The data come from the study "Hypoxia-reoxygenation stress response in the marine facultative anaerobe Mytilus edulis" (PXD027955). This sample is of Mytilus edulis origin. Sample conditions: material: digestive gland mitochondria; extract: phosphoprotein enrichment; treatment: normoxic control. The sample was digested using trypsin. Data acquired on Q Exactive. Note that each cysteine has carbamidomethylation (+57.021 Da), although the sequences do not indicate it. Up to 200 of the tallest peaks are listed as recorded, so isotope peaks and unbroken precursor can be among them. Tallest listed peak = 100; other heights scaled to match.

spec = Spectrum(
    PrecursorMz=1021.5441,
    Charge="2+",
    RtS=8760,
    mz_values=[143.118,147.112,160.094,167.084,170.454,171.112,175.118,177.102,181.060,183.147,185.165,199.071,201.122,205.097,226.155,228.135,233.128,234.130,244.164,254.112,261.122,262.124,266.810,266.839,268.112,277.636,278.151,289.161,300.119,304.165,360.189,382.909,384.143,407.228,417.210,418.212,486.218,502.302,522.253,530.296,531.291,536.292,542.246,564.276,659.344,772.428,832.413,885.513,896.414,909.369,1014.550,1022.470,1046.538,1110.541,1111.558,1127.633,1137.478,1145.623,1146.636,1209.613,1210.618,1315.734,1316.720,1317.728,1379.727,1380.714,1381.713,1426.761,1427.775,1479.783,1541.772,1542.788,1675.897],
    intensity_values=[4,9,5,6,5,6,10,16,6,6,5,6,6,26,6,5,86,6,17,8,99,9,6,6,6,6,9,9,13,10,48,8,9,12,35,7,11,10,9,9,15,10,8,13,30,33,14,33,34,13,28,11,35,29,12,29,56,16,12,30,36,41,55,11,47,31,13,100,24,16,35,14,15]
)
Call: GFVPYVGIVTILM(ox)NDYPK
Chance of being right: 90%
Modified residues: oxidation on M13
Explained intensity: 21%
Protein: Signal peptidase complex catalytic subunit SEC11 (MEDL_33669, A0A8S3SJ12)
Neutral mass: 2041.074 Da
Annotation:
1379.727	y12
1210.618	y10 isotope
896.414	y7
1209.613	y10
1110.541	y9
205.097	b2
244.164	y2
177.102	a2
832.413	y7-CH4SO
564.276	b5
407.228	y3
304.165	b3
522.253	y4
147.112	y1
226.155	y2-H2O